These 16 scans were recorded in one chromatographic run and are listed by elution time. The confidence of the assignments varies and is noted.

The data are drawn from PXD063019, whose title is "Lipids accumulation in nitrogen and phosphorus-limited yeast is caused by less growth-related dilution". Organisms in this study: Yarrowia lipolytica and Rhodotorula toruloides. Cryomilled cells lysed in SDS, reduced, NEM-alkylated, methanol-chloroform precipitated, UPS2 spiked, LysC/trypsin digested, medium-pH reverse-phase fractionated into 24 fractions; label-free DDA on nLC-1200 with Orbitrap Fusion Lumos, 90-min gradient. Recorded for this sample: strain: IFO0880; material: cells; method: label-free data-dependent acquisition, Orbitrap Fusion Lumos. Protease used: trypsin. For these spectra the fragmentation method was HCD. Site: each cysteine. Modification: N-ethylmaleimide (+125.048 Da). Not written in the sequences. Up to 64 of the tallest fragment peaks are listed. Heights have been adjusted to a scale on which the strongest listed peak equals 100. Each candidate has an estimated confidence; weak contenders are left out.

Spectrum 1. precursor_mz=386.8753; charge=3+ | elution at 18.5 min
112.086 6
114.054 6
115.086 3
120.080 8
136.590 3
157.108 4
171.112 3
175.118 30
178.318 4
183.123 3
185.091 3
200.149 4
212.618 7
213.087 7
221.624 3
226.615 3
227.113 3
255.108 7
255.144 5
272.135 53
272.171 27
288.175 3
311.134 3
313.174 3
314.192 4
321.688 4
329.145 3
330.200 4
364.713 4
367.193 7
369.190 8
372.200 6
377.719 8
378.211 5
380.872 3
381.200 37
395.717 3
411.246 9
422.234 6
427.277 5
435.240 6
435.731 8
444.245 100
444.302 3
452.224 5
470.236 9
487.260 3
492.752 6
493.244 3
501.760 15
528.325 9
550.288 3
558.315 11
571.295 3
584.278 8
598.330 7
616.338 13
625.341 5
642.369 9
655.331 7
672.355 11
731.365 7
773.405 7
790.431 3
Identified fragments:
y_1 175.118
y_2 272.171
y_2^2 136.590
y_4^2 288.175
y_6 790.431
y_6^2 395.717
y_7^2 444.245
y_8^2 501.760
b_2 272.135
b_3 369.190
b_4 470.236
b_5 584.278
b_8^2 492.752
y_1-H2O 157.108
y_2-NH3 255.144
y_3-NH3 411.246
y_4-NH3 558.315
y_5-NH3 672.355
y_6-NH3 773.405
y_7-H2O^2 435.240
y_7-NH3^2 435.731
y_8-NH3^2 493.244
b_2-NH3 255.108
b_4-H2O 452.224
b_4-H2O^2 226.615
precursor-H2O^3 380.872
precursor-NH3^3 381.200
int DP-CO 185.091
int DP 213.087
imm. R-NH3 112.086
imm. F 120.080
Putative IDs:
1. RDPTNFRPR (high, 99%)
Mods: none
Precursor error: -1.1 ppm

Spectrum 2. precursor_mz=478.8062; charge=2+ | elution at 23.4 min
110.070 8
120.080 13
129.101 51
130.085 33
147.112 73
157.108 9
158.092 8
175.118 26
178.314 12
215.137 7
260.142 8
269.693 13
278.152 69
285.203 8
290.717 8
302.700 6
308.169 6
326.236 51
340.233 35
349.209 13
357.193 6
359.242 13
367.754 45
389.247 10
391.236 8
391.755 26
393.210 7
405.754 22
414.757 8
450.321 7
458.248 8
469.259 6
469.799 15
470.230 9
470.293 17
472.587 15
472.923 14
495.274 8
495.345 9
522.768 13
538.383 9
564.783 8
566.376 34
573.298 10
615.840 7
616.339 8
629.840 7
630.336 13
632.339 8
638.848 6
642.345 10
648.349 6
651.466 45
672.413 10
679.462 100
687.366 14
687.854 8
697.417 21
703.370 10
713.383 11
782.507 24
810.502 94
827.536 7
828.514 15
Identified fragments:
y_1 147.112
y_2 278.152
y_3 391.236
y_6 672.413
b_2 285.203
b_4 495.345
b_5 566.376
b_6 679.462
b_6^2 340.233
b_7 810.502
b_7^2 405.754
y_1-H2O 129.101
y_1-NH3 130.085
y_2-H2O 260.142
a_5 538.383
a_6 651.466
a_7 782.507
precursor-H2O^2 469.799
precursor-NH3^2 470.293
Putative IDs:
1. RKPLALMK (high, 98%)
Mods: none
Precursor error: -2.3 ppm

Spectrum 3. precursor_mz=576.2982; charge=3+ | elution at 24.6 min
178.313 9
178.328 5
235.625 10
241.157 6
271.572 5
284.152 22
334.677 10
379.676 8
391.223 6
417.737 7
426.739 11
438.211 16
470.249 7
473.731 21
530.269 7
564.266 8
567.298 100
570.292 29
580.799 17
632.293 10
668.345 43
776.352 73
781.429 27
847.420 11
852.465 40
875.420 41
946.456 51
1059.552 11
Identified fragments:
y_4 470.249
y_4^2 235.625
y_5 567.298
y_5^2 284.152
y_6 668.345
y_6^2 334.677
y_7 781.429
y_7^2 391.223
y_8 852.465
y_8^2 426.739
b_6 632.293
b_8 776.352
b_9 875.420
b_9^2 438.211
b_10 946.456
b_10^2 473.731
b_11 1059.552
b_11^2 530.269
b_12^2 580.799
y_8-H2O^2 417.737
b_8-H2O^2 379.676
a_9 847.420
precursor-H2O^3 570.292
Putative IDs:
1. RSTTADSGVALTPHASR (fairly high, 90%)
Mods: none
Precursor error: -1.8 ppm

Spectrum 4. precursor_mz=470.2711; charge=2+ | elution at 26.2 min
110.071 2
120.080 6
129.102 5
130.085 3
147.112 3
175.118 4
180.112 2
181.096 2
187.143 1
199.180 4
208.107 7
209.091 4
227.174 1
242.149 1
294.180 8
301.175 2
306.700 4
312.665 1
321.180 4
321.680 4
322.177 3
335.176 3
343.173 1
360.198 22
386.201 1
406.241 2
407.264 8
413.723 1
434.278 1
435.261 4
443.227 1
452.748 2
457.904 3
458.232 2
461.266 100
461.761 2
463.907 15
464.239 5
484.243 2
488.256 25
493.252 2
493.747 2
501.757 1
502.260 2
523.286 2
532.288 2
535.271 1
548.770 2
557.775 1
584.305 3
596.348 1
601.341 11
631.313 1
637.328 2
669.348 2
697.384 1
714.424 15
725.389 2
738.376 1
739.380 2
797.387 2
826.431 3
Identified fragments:
y_1 175.118
y_3 360.198
y_4 488.256
y_5 601.341
y_5^2 301.175
y_6 714.424
y_7^2 406.241
y_3-NH3 343.173
b_2-H2O 208.107
b_2-NH3 209.091
b_3-NH3 322.177
b_4-H2O 434.278
b_4-NH3 435.261
precursor-H2O^2 461.266
precursor-NH3^2 461.761
int LL-CO 199.180
int LL 227.174
int LQ 242.149
Putative IDs:
1. QPLLQGQR (high, 99%)
Mods: none
Precursor error: -2.3 ppm

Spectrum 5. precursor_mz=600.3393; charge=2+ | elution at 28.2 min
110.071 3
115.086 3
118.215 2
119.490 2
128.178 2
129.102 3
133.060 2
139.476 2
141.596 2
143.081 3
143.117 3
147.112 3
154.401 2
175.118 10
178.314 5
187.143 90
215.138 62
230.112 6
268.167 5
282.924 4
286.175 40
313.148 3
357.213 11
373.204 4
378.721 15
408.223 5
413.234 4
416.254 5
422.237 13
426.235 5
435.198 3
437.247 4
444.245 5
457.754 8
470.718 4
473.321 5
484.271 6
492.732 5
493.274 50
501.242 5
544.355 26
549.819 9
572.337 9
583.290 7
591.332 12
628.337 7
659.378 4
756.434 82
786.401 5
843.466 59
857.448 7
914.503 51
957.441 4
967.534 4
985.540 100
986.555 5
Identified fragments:
y_1 147.112
y_4 473.321
y_5 544.355
y_6 659.378
y_7 756.434
y_7^2 378.721
y_8 843.466
y_8^2 422.237
y_9 914.503
y_9^2 457.754
y_10 985.540
y_10^2 493.274
y_11^2 549.819
b_2 215.138
b_3 286.175
b_4 357.213
b_5 444.245
y_1-H2O 129.102
y_8-H2O^2 413.234
y_10-H2O 967.534
y_10-H2O^2 484.271
b_3-H2O 268.167
b_5-H2O 426.235
a_2 187.143
precursor-H2O^2 591.332
int AA-CO 115.086
int AA 143.081
int AAS 230.112
Putative IDs:
1. TLAASPDAGLRK (high, 99%)
Mods: none
Precursor error: -2.4 ppm

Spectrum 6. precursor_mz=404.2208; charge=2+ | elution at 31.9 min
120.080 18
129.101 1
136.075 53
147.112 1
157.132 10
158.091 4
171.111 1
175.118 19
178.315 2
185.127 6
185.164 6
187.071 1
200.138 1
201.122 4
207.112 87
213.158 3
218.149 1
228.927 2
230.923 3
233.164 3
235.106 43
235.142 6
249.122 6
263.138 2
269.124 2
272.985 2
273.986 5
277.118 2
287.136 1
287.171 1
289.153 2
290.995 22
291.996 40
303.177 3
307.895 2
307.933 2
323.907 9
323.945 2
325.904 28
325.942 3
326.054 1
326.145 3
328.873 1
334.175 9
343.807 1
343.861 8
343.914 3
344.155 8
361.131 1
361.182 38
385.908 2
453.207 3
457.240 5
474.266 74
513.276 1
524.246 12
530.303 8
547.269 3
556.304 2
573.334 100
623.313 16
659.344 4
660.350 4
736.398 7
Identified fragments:
y_1 175.118
y_3 361.182
y_4 474.266
y_5 573.334
y_5^2 287.171
y_6 736.398
b_2 235.106
b_3 334.175
y_1-NH3 158.091
y_2-NH3 287.136
y_3-NH3 344.155
y_4-NH3 457.240
y_5-NH3 556.304
a_2 207.112
int LG 171.111
int VL-CO 185.164
int GE 187.071
int VL 213.158
int YV-CO 235.142
int YV 263.138
imm. Y 136.075
Putative IDs:
1. AYVLGER (high, 99%)
Mods: none
Precursor error: -2.0 ppm

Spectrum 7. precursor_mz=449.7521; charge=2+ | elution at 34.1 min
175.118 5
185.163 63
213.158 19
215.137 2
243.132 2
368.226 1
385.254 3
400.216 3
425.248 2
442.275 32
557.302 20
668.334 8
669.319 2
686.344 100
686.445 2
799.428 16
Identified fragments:
y_1 175.118
y_3 385.254
y_4 442.275
y_5 557.302
y_6 686.344
y_7 799.428
y_7^2 400.216
b_2 213.158
y_3-NH3 368.226
y_4-NH3 425.248
y_6-H2O 668.334
y_6-NH3 669.319
a_2 185.163
int IE-CO 215.137
int IE 243.132
Putative IDs:
1. VIEDGPLR (high, 99%)
Mods: none
Precursor error: -2.6 ppm

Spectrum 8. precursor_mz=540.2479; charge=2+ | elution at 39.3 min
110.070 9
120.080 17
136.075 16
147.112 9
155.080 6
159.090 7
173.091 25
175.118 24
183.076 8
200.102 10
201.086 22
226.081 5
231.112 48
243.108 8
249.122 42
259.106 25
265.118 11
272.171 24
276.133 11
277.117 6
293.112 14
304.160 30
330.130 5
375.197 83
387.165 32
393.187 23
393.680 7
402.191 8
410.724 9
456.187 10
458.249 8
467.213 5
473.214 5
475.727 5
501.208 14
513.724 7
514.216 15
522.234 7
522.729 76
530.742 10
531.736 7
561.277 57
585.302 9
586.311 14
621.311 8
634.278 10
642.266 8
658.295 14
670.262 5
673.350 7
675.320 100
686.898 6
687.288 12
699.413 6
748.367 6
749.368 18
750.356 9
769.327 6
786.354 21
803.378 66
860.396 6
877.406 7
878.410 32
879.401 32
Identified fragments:
y_1 175.118
y_2 304.160
y_3 375.197
y_4 561.277
y_5 675.320
y_6 803.378
y_6^2 402.191
y_7^2 475.727
b_2 277.117
y_5-NH3 658.295
y_6-NH3 786.354
y_6-H2O^2 393.187
y_6-NH3^2 393.680
y_7-NH3^2 467.213
b_2-H2O 259.106
b_3-H2O 387.165
b_4-H2O 501.208
b_5-H2O 687.288
a_2 249.122
precursor-NH3^2 531.736
int AE-CO 173.091
int AE-H2O 183.076
int AE 201.086
int QN 243.108
int FQ 276.133
imm. F 120.080
imm. W 159.090
Putative IDs:
1. EFQNWAER (high, 99%)
Mods: none
Precursor error: -1.8 ppm

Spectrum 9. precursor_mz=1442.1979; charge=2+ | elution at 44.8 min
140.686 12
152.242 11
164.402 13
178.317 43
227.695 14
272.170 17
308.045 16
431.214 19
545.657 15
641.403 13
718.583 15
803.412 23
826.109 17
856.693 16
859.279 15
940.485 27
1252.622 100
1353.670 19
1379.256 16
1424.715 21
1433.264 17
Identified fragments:
y_2 272.170
y_9 940.485
y_12 1252.622
y_13 1353.670
y_14 1424.715
b_8 803.412
int TTLD 431.214
Putative IDs:
1. ATVTTLDTPNSTEQATPTNGPTPSQTPR (low, 60%)

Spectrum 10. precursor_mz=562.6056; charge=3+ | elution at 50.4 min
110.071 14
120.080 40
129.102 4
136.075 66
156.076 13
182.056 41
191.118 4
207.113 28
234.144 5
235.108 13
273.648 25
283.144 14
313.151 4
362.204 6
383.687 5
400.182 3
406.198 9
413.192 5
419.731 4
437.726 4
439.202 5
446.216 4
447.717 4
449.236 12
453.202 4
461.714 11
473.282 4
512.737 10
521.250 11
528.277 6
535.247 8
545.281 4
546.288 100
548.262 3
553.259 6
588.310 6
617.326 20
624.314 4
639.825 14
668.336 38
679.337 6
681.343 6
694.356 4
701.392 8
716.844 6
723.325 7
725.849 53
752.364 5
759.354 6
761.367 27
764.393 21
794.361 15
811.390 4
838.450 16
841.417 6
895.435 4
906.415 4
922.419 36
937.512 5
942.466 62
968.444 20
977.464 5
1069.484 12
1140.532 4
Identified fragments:
y_2 234.144
y_4 362.204
y_5 449.236
y_6 546.288
y_6^2 273.648
y_7 617.326
y_8 764.393
y_12^2 624.314
b_3 439.202
b_5 723.325
b_6 794.361
b_7 922.419
b_7^2 461.714
b_8 1069.484
b_8^2 535.247
b_9 1140.532
y_1-H2O 129.102
y_6-H2O 528.277
y_9-H2O^2 437.726
y_13-H2O^2 679.337
b_7-NH3^2 453.202
a_2 283.144
int APSG 313.151
int PSGAS 400.182
int FQH 413.192
imm. H 110.071
imm. F 120.080
imm. Y 136.075
Putative IDs:
1. YFQHFAQFAPSGASK (high, 99%)
Mods: none
Precursor error: -2.9 ppm
From protein: Glycosyl transferase family 64 domain-domain containing protein (FGENESH: predicted gene_2.127, A0A0K3C8W7)
Organism: Rhodotorula toruloides

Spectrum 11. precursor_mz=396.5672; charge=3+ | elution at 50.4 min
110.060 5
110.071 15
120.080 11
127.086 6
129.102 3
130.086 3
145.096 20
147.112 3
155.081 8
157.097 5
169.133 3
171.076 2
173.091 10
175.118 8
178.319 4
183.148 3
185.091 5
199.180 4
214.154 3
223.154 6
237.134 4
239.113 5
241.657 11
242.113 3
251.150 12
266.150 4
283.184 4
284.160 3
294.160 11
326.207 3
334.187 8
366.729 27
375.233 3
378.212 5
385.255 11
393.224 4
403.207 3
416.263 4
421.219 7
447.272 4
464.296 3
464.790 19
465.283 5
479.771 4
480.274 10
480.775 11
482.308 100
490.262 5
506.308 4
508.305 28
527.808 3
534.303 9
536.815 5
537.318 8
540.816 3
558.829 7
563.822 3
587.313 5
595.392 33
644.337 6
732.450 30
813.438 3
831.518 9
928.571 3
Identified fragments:
y_1 175.118
y_3 385.255
y_4 482.308
y_4^2 241.657
y_5 595.392
y_6 732.450
y_6^2 366.729
y_7 831.518
y_7^2 416.263
y_8 928.571
y_8^2 464.790
y_9^2 508.305
y_10^2 558.829
b_2 173.091
y_4-H2O 464.296
y_4-NH3 465.283
b_2-H2O 155.081
b_3-H2O 242.113
a_2 145.096
int SP-CO 157.097
int SP 185.091
int HL-CO 223.154
int VH 237.134
int HL 251.150
int SPV-H2O 266.150
int SPV 284.160
int PVH 334.187
int SPVH 421.219
int PVHL 447.272
imm. H 110.071
Putative IDs:
1. ATSPVHLPPLR (high, 99%)
Mods: none
Precursor error: -2.1 ppm

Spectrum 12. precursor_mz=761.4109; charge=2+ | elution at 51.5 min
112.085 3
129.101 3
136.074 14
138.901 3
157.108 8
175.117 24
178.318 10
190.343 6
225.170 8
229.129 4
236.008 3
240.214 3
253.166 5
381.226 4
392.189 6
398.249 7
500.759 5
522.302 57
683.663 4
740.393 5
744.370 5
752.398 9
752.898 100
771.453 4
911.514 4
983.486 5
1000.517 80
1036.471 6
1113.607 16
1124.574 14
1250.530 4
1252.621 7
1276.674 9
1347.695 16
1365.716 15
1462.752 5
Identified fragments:
y_1 175.117
y_4 522.302
y_9 1124.574
y_10 1252.621
y_11 1365.716
b_3 398.249
b_6 771.453
b_8 1000.517
b_8^2 500.759
b_9 1113.607
b_10 1276.674
b_11 1347.695
y_1-H2O 157.108
y_2-NH3 229.129
y_3-NH3 392.189
b_2-NH3 253.166
b_3-NH3 381.226
b_8-NH3 983.486
precursor-H2O^2 752.398
precursor-NH3^2 752.898
imm. R-NH3 112.085
imm. Y 136.074
Putative IDs:
1. RLQPLYNDLYAR (high, 99%)
Mods: none
Precursor error: -1.8 ppm

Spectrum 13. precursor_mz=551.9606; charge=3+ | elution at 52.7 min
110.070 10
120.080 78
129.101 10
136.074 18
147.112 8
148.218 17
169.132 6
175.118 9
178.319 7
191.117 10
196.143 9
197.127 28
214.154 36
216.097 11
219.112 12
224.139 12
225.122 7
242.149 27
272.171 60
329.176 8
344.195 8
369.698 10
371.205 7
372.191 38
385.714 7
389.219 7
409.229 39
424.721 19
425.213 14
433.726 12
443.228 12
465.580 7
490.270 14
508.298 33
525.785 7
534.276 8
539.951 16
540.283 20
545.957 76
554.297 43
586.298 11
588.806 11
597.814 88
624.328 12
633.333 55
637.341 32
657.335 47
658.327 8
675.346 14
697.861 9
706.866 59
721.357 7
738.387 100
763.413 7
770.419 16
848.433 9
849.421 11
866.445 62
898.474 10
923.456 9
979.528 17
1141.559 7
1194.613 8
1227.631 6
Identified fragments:
y_1 175.118
y_2 272.171
y_3 409.229
y_4 508.298
y_5 637.341
y_6 738.387
y_6^2 369.698
y_7 866.445
y_7^2 433.726
y_8 979.528
y_8^2 490.270
y_9^2 525.785
y_10^2 554.297
y_11 1194.613
y_11^2 597.814
y_12^2 633.333
y_13^2 706.866
y_14^2 763.413
b_2 242.149
b_3 389.219
b_7 675.346
y_6-NH3 721.357
y_7-H2O 848.433
y_7-NH3 849.421
y_7-H2O^2 424.721
y_7-NH3^2 425.213
y_11-H2O^2 588.806
y_12-H2O^2 624.328
y_13-H2O^2 697.861
b_2-H2O 224.139
b_2-NH3 225.122
b_3-H2O 371.205
b_3-NH3 372.191
b_4-NH3 443.228
b_6-H2O 586.298
b_7-H2O 657.335
b_8-H2O 770.419
b_9-H2O 898.474
b_12-H2O 1227.631
a_2 214.154
precursor-H2O^3 545.957
int FA-CO 191.117
int ASG 216.097
int FA 219.112
imm. H 110.070
imm. F 120.080
Putative IDs:
1. QLFASGALQTEVHPR (high, 99%)
Mods: none
Precursor error: -2.1 ppm

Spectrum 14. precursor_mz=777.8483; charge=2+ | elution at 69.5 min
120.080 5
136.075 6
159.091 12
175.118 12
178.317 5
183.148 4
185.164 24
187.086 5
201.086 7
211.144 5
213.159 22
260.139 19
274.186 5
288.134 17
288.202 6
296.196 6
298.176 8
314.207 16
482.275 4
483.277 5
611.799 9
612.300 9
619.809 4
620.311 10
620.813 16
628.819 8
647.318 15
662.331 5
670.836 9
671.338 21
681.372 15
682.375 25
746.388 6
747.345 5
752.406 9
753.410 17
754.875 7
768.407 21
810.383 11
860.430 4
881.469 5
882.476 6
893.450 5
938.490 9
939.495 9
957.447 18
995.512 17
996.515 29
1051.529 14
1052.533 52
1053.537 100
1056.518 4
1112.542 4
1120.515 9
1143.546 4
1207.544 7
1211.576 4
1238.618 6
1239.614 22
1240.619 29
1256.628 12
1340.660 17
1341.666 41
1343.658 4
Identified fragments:
y_1 175.118
y_2 288.202
y_5 647.318
y_6 810.383
y_7 957.447
y_8 1120.515
y_9 1207.544
b_2 201.086
y_7-CH4SO 893.450
y_8-CH4SO 1056.518
y_9-CH4SO 1143.546
imm. F 120.080
imm. Y 136.075
Putative IDs:
1. AEFSYFYPM[Oxidation]DIR (fairly high, 90%)
Mods: oxidation on M9
Precursor error: -2.6 ppm

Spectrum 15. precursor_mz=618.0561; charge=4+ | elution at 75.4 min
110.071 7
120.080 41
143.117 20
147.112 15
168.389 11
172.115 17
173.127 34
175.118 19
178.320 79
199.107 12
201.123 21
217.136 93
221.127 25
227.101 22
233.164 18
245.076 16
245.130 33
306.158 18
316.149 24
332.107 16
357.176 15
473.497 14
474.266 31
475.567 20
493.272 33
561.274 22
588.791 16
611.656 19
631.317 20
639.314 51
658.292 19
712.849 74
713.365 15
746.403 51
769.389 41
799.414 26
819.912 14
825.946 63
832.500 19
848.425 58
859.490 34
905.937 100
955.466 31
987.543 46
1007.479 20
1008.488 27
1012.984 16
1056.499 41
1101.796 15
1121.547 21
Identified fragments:
y_1 175.118
y_4 474.266
y_10^2 588.791
y_11^2 639.314
y_12^2 712.849
y_12^3 475.567
y_13^2 769.389
y_14^2 819.912
y_15^2 848.425
y_16^2 905.937
y_17^2 955.466
y_18^2 1012.984
y_19^2 1056.499
b_2 245.130
a_2 217.136
int LS-CO 173.127
int PT 199.107
int LS 201.123
int LSD 316.149
imm. H 110.071
imm. F 120.080
Putative IDs:
1. MILSDVDGTLFTDAHELHPTTR (high, 99%)
Mods: none
Precursor error: -2.1 ppm

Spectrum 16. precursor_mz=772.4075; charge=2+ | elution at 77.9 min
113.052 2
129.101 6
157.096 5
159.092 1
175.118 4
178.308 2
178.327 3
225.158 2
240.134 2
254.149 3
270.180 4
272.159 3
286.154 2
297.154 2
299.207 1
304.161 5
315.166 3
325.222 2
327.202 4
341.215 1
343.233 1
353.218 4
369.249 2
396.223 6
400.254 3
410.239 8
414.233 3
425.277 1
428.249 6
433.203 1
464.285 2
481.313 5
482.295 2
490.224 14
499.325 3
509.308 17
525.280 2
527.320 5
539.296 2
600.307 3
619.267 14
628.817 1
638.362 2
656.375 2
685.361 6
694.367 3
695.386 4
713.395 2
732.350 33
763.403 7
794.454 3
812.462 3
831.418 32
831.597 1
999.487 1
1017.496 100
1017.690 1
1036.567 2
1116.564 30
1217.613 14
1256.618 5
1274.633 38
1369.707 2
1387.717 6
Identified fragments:
y_1 175.118
y_2 304.161
y_3 433.203
y_4 490.224
y_5 619.267
y_6 732.350
y_7 831.418
y_8 1017.496
y_9 1116.564
y_10 1217.613
y_11 1274.633
y_12 1387.717
y_12^2 694.367
b_2 157.096
b_3 270.180
b_4 327.202
b_5 428.249
b_6 527.320
b_7 713.395
b_8 812.462
b_13 1369.707
y_2-H2O 286.154
y_8-H2O 999.487
y_10-H2O^2 600.307
y_11-H2O 1256.618
y_11-H2O^2 628.817
y_12-H2O^2 685.361
b_5-H2O 410.239
b_6-H2O 509.308
b_7-H2O 695.386
b_8-H2O 794.454
a_2 129.101
a_4 299.207
a_5 400.254
a_6 499.325
precursor-H2O^2 763.403
int IGT-H2O 254.149
int IGT 272.159
imm. W 159.092
Putative IDs:
1. GVIGTVWVLEGEER (high, 99%)
Mods: none
Precursor error: -2.4 ppm